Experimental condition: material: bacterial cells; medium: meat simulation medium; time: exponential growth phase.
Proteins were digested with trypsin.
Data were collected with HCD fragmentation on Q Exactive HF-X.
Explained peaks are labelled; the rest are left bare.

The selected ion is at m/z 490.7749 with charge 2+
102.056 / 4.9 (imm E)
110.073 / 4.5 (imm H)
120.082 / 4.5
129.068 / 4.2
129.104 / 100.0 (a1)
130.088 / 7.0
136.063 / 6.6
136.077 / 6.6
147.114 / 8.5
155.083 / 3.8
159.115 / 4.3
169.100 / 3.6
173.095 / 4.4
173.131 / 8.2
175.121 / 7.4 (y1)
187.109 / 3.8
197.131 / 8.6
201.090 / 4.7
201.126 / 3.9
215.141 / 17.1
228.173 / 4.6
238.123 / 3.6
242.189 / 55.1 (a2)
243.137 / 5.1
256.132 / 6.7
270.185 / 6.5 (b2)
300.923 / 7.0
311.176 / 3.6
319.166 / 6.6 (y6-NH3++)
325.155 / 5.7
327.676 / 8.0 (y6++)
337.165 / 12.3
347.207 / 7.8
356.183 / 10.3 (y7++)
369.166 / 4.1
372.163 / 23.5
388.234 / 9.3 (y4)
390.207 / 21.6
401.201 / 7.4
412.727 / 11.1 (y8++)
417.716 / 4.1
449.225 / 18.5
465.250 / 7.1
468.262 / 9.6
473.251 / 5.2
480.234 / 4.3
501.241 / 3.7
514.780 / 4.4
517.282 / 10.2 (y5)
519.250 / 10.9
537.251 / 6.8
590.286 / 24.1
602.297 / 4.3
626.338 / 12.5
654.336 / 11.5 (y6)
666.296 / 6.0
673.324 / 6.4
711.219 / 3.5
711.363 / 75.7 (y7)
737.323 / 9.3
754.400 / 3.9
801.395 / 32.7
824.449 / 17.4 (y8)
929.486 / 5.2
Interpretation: [+57.0215]-VIGHEGVGR (80%)
Precursor neutral mass: 979.535 Da